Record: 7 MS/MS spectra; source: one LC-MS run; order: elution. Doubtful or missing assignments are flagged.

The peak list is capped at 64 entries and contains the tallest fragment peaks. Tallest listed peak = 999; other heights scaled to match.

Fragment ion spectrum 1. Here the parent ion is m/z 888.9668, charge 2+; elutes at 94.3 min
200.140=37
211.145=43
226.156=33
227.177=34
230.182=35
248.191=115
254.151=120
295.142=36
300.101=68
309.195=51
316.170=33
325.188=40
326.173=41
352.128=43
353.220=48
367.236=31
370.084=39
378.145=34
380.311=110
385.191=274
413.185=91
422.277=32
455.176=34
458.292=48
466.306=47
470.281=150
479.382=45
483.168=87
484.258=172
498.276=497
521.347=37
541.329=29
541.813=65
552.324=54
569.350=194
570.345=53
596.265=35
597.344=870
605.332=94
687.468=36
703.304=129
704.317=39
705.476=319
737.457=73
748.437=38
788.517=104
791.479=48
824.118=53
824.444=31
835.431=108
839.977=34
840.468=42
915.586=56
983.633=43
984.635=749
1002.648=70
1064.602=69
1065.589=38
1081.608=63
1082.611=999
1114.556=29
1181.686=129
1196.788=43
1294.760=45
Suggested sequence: LS[Phospho]AMLVPVT[Phospho]PEVK[Label:2H(4)]PK[Label:2H(4)] - 0.99
Interpreted peaks:
* 248.19 = y(2)
* 380.31 = y(3)
* 479.38 = y(4)
* 705.48 = y(6)
* 1082.61 = y(9)
* 541.81 = y(9)(2+)
* 1181.69 = y(10)
* 1294.76 = y(11)
* 352.13 = b(3)
* 483.17 = b(4)
* 230.18 = y(2)-H2O
* 687.47 = y(6)-H2O
* 788.52 = y(7)-H3PO4
* 984.64 = y(9)-H3PO4
* 1064.60 = y(9)-H2O
* 1065.59 = y(9)-NH3
* 1196.79 = y(11)-H3PO4
* 254.15 = b(3)-H3PO4
* 385.19 = b(4)-H3PO4
* 498.28 = b(5)-H3PO4
* 597.34 = b(6)-H3PO4
* 455.18 = a(4)
* 839.98 = prec-H3PO4(2+)
* 316.17 = internal AML
* 326.17 = internal PEV
* 370.08 = internal S[Phospho]AM
* 378.15 = internal PVT[Phospho]
* 458.29 = internal PEVK[Label:2H(4)]
* 703.30 = internal PVT[Phospho]PEV

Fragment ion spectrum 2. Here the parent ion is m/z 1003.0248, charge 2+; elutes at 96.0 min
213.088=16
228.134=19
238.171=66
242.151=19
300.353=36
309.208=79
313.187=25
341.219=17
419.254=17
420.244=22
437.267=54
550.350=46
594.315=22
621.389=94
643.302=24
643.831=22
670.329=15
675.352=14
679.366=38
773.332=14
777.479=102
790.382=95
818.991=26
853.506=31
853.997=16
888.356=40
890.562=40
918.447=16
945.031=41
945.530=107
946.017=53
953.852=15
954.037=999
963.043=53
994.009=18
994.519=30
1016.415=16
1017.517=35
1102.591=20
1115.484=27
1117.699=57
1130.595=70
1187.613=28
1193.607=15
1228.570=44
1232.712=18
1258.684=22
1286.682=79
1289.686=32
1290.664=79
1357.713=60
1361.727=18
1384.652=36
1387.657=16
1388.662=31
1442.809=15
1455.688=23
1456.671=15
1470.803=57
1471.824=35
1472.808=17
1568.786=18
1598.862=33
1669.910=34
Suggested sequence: SNS[Phospho]R[Label:13C(6)]LEDQVIGVALQASK[Label:2H(4)] - 0.85; else S[Phospho]NSR[Label:13C(6)]LEDQVIGVALQASK[Label:2H(4)] - 0.15
Interpreted peaks for the leading candidate:
* 238.17 = y(2)
* 309.21 = y(3)
* 437.27 = y(4)
* 550.35 = y(5)
* 621.39 = y(6)
* 777.48 = y(8)
* 890.56 = y(9)
* 1117.70 = y(11)
* 1232.71 = y(12)
* 818.99 = y(15)(2+)
* 773.33 = b(6)
* 888.36 = b(7)
* 1016.42 = b(8)
* 1115.48 = b(9)
* 1228.57 = b(10)
* 643.30 = b(11)(2+)
* 1384.65 = b(12)
* 1455.69 = b(13)
* 1568.79 = b(14)
* 419.25 = y(4)-H2O
* 420.24 = y(4)-NH3
* 853.51 = y(16)-H3PO4(2+)
* 675.35 = b(6)-H3PO4
* 790.38 = b(7)-H3PO4
* 918.45 = b(8)-H3PO4
* 1017.52 = b(9)-H3PO4
* 1130.60 = b(10)-H3PO4
* 1187.61 = b(11)-H3PO4
* 594.32 = b(11)-H3PO4(2+)
* 1286.68 = b(12)-H3PO4
* 1357.71 = b(13)-H3PO4
* 679.37 = b(13)-H3PO4(2+)
* 1470.80 = b(14)-H3PO4
* 1598.86 = b(15)-H3PO4
* 1669.91 = b(16)-H3PO4
* 954.04 = prec-H3PO4(2+)
* 994.01 = prec-H2O(2+)
* 994.52 = prec-NH3(2+)
* 228.13 = internal QV
* 242.15 = internal LQ
* 313.19 = internal ALQ
* 341.22 = internal QVI

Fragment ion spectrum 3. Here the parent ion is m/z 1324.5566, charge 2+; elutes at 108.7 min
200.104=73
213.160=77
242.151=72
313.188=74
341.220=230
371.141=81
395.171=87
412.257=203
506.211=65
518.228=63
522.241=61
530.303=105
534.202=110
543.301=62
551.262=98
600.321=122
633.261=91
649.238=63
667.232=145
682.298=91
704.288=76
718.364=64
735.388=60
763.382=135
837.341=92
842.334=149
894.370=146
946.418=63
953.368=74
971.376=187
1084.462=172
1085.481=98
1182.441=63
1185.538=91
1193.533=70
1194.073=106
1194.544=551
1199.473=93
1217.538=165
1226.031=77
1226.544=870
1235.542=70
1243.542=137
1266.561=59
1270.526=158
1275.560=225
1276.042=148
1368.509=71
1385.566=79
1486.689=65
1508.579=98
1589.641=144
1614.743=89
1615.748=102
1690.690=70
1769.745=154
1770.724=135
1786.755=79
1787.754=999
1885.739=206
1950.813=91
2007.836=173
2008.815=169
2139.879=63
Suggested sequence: VLQAMGYPTGFDADIEC[Carbamidomethyl]MSS[Phospho]DEK[Label:2H(4)] - 0.55; else VLQAMGYPTGFDADIEC[Carbamidomethyl]MS[Phospho]SDEK[Label:2H(4)] - 0.40
Interpreted peaks for the leading candidate:
* 649.24 = y(5)
* 1182.44 = y(9)
* 1368.51 = y(11)
* 1885.74 = y(16)
* 213.16 = b(2)
* 341.22 = b(3)
* 412.26 = b(4)
* 543.30 = b(5)
* 600.32 = b(6)
* 763.38 = b(7)
* 551.26 = y(5)-H3PO4
* 682.30 = y(6)-H3PO4
* 842.33 = y(7)-H3PO4
* 971.38 = y(8)-H3PO4
* 1084.46 = y(9)-H3PO4
* 1270.53 = y(11)-H3PO4
* 1385.57 = y(12)-H3PO4
* 1589.64 = y(14)-H3PO4
* 1690.69 = y(15)-H3PO4
* 1787.75 = y(16)-H3PO4
* 894.37 = y(16)-H3PO4(2+)
* 1950.81 = y(17)-H3PO4
* 2007.84 = y(18)-H3PO4
* 1226.03 = y(22)-H3PO4(2+)
* 735.39 = a(7)
* 1275.56 = prec-H3PO4(2+)
* 200.10 = internal QA
* 242.15 = internal LQ
* 313.19 = internal LQA
* 518.23 = internal PTGFD

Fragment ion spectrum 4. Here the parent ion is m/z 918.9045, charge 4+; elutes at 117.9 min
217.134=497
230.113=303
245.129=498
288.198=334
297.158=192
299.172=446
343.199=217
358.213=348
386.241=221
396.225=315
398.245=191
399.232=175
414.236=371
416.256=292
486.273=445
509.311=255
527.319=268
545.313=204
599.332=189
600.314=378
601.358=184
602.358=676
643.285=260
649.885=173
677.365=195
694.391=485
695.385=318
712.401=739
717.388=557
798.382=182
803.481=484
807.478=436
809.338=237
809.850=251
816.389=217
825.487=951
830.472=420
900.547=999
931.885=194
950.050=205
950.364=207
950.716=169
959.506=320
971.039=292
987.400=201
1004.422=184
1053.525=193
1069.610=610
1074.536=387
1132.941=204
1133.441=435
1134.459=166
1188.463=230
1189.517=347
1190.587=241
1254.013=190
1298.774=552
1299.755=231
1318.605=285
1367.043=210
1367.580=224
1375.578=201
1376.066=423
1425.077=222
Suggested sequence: LGGSVLGQIPFLQNC[Carbamidomethyl]EDEDS[Phospho]DEDDELDSVQHK[Label:2H(4)] - 0.90
Interpreted peaks:
* 288.20 = y(2)
* 416.26 = y(3)
* 602.36 = y(5)
* 717.39 = y(6)
* 830.47 = y(7)
* 959.51 = y(8)
* 1074.54 = y(9)
* 1318.61 = y(11)
* 950.05 = y(23)(3+)
* 414.24 = b(5)
* 527.32 = b(6)
* 712.40 = b(8)
* 825.49 = b(9)
* 1069.61 = b(11)
* 398.25 = y(3)-H2O
* 399.23 = y(3)-NH3
* 809.34 = y(14)-H3PO4(2+)
* 1132.94 = y(19)-H3PO4(2+)
* 1367.04 = y(22)-H2O(2+)
* 1375.58 = y(23)-H3PO4(2+)
* 297.16 = b(4)-H2O
* 396.23 = b(5)-H2O
* 509.31 = b(6)-H2O
* 694.39 = b(8)-H2O
* 695.39 = b(8)-NH3
* 807.48 = b(9)-H2O
* 386.24 = a(5)
* 217.13 = internal PF-CO
* 245.13 = internal PF
* 299.17 = internal LGQ
* 358.21 = internal IPF
* 486.27 = internal QIPF
* 600.31 = internal PFLQN
* 1133.44 = y(19)-H3PO4(2+) 13C

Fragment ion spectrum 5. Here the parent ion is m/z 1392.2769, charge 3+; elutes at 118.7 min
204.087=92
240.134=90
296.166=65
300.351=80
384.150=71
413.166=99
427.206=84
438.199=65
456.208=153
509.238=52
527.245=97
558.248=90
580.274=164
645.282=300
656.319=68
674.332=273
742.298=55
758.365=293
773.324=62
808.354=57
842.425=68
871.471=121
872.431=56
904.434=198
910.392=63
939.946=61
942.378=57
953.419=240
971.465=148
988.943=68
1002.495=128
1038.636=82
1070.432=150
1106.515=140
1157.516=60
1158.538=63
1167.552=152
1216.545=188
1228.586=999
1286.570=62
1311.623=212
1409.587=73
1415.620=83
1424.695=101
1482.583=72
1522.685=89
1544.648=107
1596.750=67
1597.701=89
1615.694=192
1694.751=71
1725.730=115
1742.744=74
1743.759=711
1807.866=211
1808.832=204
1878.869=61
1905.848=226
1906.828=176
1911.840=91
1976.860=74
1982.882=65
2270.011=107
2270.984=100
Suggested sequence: K[Label:2H(4)]EPDAEPAEGEEEEAQPAATDAPNGDLT[Phospho]PEMILSMMDR[Label:13C(6)] - 0.99
Interpreted peaks:
* 296.17 = y(2)
* 427.21 = y(3)
* 558.25 = y(4)
* 645.28 = y(5)
* 758.37 = y(6)
* 1002.50 = y(8)
* 1228.59 = y(10)
* 1409.59 = y(11)
* 1522.69 = y(12)
* 1694.75 = y(14)
* 1905.85 = y(16)
* 953.42 = y(16)(2+)
* 1976.86 = y(17)
* 988.94 = y(17)(2+)
* 1216.55 = y(22)(2+)
* 674.33 = b(6)
* 842.43 = b(8)
* 971.47 = b(9)
* 1157.52 = b(11)
* 1286.57 = b(12)
* 1415.62 = b(13)
* 1544.65 = b(14)
* 1615.69 = b(15)
* 808.35 = b(15)(2+)
* 1743.76 = b(16)
* 1911.84 = b(18)
* 1982.88 = b(19)
* 2270.01 = b(22)
* 1311.62 = y(11)-H3PO4
* 1424.70 = y(12)-H3PO4
* 1596.75 = y(14)-H3PO4
* 1807.87 = y(16)-H3PO4
* 904.43 = y(16)-H3PO4(2+)
* 1878.87 = y(17)-H3PO4
* 939.95 = y(17)-H3PO4(2+)
* 1167.55 = y(22)-H3PO4(2+)
* 1742.74 = y(32)-NH3(2+)
* 656.32 = b(6)-H2O
* 1597.70 = b(15)-H2O
* 1725.73 = b(16)-H2O
* 240.13 = internal PAA
* 384.15 = internal PNGD
* 413.17 = internal EPDA
* 456.21 = internal PAATD
* 527.25 = internal PAATDA

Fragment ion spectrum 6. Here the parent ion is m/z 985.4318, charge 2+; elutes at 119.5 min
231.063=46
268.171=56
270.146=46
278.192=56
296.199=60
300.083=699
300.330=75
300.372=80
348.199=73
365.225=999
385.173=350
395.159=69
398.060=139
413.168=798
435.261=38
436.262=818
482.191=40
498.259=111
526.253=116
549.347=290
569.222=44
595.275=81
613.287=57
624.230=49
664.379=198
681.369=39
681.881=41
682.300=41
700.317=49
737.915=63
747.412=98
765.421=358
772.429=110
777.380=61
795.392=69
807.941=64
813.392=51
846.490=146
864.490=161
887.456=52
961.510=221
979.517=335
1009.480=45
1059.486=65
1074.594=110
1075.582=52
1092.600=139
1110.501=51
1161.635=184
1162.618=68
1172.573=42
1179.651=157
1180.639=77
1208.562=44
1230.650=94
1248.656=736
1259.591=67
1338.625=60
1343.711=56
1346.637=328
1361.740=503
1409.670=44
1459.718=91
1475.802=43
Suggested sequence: DDS[Phospho]IISS[Phospho]LDVTDIAPSR[Label:13C(6)] - 0.95
Interpreted peaks:
* 268.17 = y(2)
* 365.23 = y(3)
* 436.26 = y(4)
* 549.35 = y(5)
* 664.38 = y(6)
* 765.42 = y(7)
* 864.49 = y(8)
* 979.52 = y(9)
* 1092.60 = y(10)
* 1259.59 = y(11)
* 1346.64 = y(12)
* 1459.72 = y(13)
* 231.06 = b(2)
* 398.06 = b(3)
* 624.23 = b(5)
* 348.20 = y(3)-NH3
* 747.41 = y(7)-H2O
* 961.51 = y(9)-H2O
* 1074.59 = y(10)-H2O
* 1075.58 = y(10)-NH3
* 1248.66 = y(12)-H3PO4
* 1361.74 = y(13)-H3PO4
* 681.37 = y(13)-H3PO4(2+)
* 737.92 = y(14)-H3PO4(2+)
* 300.08 = b(3)-H3PO4
* 413.17 = b(4)-H3PO4
* 526.25 = b(5)-H3PO4
* 613.29 = b(6)-H3PO4

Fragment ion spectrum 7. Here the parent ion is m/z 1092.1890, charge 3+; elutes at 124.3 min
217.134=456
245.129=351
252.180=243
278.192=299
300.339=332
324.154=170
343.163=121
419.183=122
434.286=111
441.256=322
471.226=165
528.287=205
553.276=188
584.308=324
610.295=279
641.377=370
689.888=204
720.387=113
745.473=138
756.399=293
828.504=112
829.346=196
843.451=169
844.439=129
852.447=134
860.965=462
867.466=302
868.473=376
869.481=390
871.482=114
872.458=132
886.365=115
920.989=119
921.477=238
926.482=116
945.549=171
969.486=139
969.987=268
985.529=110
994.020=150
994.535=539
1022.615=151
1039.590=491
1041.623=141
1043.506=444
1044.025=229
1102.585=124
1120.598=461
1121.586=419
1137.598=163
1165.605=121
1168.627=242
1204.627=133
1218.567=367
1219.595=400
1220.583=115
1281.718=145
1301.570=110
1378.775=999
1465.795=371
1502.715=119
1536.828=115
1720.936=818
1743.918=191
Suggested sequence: TTC[Carbamidomethyl]SSGS[Phospho]ALGPGAGAAQPSASPLEGLLDLSYPR[Label:13C(6)] - 0.20; else TTC[Carbamidomethyl]S[Phospho]SGSALGPGAGAAQPSASPLEGLLDLSYPR[Label:13C(6)] - 0.20; else T[Phospho]TC[Carbamidomethyl]SSGSALGPGAGAAQPSASPLEGLLDLSYPR[Label:13C(6)] - 0.20; else TTC[Carbamidomethyl]SS[Phospho]GSALGPGAGAAQPSASPLEGLLDLSYPR[Label:13C(6)] - 0.15
Interpreted peaks for the leading candidate:
* 278.19 = y(2)
* 441.26 = y(3)
* 528.29 = y(4)
* 641.38 = y(5)
* 756.40 = y(6)
* 869.48 = y(7)
* 1039.59 = y(9)
* 1168.63 = y(10)
* 1281.72 = y(11)
* 1378.78 = y(12)
* 689.89 = y(12)(2+)
* 1465.80 = y(13)
* 1536.83 = y(14)
* 1720.94 = y(16)
* 860.97 = y(16)(2+)
* 1165.61 = y(24)(2+)
* 852.45 = y(7)-NH3
* 343.16 = internal PSAS

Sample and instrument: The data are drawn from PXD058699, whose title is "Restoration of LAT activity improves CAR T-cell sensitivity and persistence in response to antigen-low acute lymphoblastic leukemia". Sample from Homo sapiens. SDS/TCEP lysis, SP3 digestion with Lys-C/trypsin, TiO2 then Fe-NTA phosphopeptide enrichment, high-pH C18 fractionation into 12 concatenated fractions; SILAC (light/medium/heavy) analysed on Q Exactive HF-X. Sample conditions: strain: Jurkat (CD22BBz CAR clone) co-incubated with NALM6; material: cells; time: 15 min co-incubation; extract: phosphopeptides (TiO2 and Fe-NTA enrichment); fraction: high pH fraction 11. Enzyme: trypsin. Recorded with HCD fragmentation (instrument: Q Exactive HF-X).